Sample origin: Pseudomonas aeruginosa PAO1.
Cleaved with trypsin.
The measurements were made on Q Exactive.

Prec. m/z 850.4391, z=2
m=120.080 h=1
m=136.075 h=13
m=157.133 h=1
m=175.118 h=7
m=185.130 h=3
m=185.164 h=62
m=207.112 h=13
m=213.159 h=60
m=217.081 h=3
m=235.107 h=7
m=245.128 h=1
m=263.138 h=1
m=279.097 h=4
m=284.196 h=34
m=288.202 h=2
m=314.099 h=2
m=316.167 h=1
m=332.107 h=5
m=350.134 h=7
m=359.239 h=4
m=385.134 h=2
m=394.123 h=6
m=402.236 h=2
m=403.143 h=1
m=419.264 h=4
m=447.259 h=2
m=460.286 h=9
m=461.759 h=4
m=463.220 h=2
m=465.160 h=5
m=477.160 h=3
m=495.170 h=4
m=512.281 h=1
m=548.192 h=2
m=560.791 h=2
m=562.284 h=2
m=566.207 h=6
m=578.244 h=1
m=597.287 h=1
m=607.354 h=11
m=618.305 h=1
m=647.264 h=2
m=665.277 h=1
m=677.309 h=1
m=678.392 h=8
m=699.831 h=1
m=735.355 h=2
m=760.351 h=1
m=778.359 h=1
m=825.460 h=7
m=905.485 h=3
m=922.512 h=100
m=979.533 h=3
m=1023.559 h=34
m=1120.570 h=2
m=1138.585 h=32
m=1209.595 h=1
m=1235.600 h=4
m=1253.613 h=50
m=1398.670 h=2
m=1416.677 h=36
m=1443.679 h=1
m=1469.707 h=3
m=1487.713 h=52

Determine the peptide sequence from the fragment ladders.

A precursor at m/z 850.4391 with charge 2+ means a neutral mass of 1698.864 Da.

The y-ion series, read from the C-terminus, with a start of 19.018 (water plus a proton):
y1 175.118: +156.100 = R
y2 288.202: +113.084 = L/I
y3 359.239: +71.037 = A
y4 460.286: +101.047 = T
y5 607.354: +147.068 = F
y6 678.392: +71.038 = A
y7 825.460: +147.068 = F
y8 922.512: +97.052 = P
y9 1023.559: +101.047 = T
y10 1138.585: +115.026 = D
y11 1253.613: +115.028 = D
y12 1416.677: +163.064 = Y
y13 1487.713: +71.036 = A
MH+ - last y ion: 212.16 = a gap that may be L/I + V (this step gives no order)

Series: b; read from: N-terminus; start: a proton (1.007):
b2 213.159: +212.152 = a gap that may be L/I + V (this step gives no order)
b3 284.196: +71.037 = A
b4 447.259: +163.063 = Y
b5 562.284: +115.025 = D
b6 677.309: +115.025 = D
b7 778.359: +101.050 = T

The steps fix {212.152}AYDDTPFAFTALR, where a mass stands for residues that they leave open. L is written for L/I.

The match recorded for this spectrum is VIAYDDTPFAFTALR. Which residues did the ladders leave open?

Gap 212.152 -> VI (212.152)
The peptide's calculated mass is 1698.862 Da.

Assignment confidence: 99%
Annotation:
| m/z | ion |
|---|---|
| 922.512 | y8 |
| 185.164 | a2 |
| 213.159 | b2 |
| 1487.713 | y13 |
| 1253.613 | y11 |
| 1416.677 | y12 |
| 1023.559 | y9 |
| 284.196 | b3 |
| 1138.585 | y10 |
| 136.075 | imm. Y |
| 207.112 | int AY-CO |
| 607.354 | y5 |
| 460.286 | y4 |
| 678.392 | y6 |
| 235.107 | int AY |
| 175.118 | y1 |
| 350.134 | int AYD |
| 825.460 | y7 |
| 394.123 | int YDD |
| 465.160 | int AYDD |
| 332.107 | int DDT |
| 461.759 | y8^2 |
| 1235.600 | y11-H2O |
| 279.097 | int YD |
| 419.264 | a4 |
| 359.239 | y3 |
| 495.170 | int YDDT |
| 1469.707 | y13-H2O |
| 217.081 | int DT |
| 185.130 | int IA |
| 905.485 | y8-NH3 |
| 1120.570 | y10-H2O |
| 288.202 | y2 |
| 1398.670 | y12-H2O |
| 735.355 | y13-H2O^2 |
| 314.099 | int DDT-H2O |
| 463.220 | int IAYD |
| 562.284 | b5 |
| 560.791 | y10-H2O^2 |
| 447.259 | b4 |
| 316.167 | int PFA |
| 699.831 | y12-H2O^2 |
| 245.128 | int PF |
| 677.309 | b6 |
| 512.281 | y9^2 |
| 157.133 | int IA-CO |
| 778.359 | b7 |
| 120.080 | imm. F |
| 618.305 | y11-H2O^2 |
| 760.351 | b7-H2O |